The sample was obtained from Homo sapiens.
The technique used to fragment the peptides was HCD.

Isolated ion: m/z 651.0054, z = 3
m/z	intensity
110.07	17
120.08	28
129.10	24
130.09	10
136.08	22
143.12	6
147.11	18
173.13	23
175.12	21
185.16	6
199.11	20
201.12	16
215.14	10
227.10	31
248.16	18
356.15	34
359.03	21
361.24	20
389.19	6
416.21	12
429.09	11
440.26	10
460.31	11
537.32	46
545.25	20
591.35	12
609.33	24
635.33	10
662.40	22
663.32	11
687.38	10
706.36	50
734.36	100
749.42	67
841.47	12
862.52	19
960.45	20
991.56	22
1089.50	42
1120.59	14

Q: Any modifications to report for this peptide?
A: Nope.

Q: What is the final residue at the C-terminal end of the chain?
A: K, lysine.

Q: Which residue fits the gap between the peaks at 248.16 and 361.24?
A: Difference 113.08, in line with leucine or isoleucine (L/I) (residue mass 113.08).

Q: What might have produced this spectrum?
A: {"GQTKTFAPEEISAMVLTK": "good, 90%"}

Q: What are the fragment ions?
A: 120.08 (immonium F), 129.10 (y1-H2O), 130.09 (y1-NH3), 147.11 (y1), 248.16 (y2), 356.15 (internal PEE), 361.24 (y3), 389.19 (internal SAMV), 460.31 (y4), 591.35 (y5), 609.33 (y11(2+)), 662.40 (y6), 749.42 (y7), 862.52 (y8), 991.56 (y9), 1120.59 (y10)

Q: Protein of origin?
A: Endoplasmic reticulum chaperone BiP (HSPA5, P11021), residues 135 to 152.